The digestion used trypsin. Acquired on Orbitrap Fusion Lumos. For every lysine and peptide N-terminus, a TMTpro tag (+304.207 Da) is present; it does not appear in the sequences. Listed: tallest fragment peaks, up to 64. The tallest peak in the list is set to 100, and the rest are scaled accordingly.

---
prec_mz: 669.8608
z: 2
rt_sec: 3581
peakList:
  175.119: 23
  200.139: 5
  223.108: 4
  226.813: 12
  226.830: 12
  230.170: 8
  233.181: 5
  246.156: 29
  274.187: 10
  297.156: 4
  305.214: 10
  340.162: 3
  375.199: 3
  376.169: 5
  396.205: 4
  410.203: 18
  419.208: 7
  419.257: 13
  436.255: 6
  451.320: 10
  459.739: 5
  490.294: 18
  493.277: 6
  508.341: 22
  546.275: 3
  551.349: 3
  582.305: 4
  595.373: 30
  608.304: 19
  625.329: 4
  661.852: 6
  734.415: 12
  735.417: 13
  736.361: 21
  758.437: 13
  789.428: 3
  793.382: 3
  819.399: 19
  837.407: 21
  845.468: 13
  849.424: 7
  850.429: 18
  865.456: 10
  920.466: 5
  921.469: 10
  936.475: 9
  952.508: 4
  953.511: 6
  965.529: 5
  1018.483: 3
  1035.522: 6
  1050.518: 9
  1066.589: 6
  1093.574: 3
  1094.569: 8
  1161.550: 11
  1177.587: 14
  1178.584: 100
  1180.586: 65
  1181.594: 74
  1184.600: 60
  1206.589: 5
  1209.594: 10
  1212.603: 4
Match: NAPFMVEAR, 90%
PTMs: only the fixed ones; Elemental formula: C53[13C]7H96N14[15N]2O16S; Precursor error: -1.2 ppm; Intensity explained: 15%; Cleavages seen: 7 of 8; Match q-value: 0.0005
Interpreted peaks:
m/z 175.119: y1
m/z 246.156: y2
m/z 305.214: whole tag
m/z 375.199: y3
m/z 419.257: b1
m/z 490.294: b2
m/z 734.415: b4
m/z 849.424: y7
m/z 865.456: b5
m/z 920.466: y8
m/z 1093.574: b7
Looks chimeric with: MGDQTVNISYSGK, 3+, precursor 670.03. Ions: y1 451.320, b2 493.277, y2 508.341, y3 595.373, b3 608.304, b4 736.361, y4 758.437, b5 837.407, y5 845.468, b6 936.475, b7 1050.518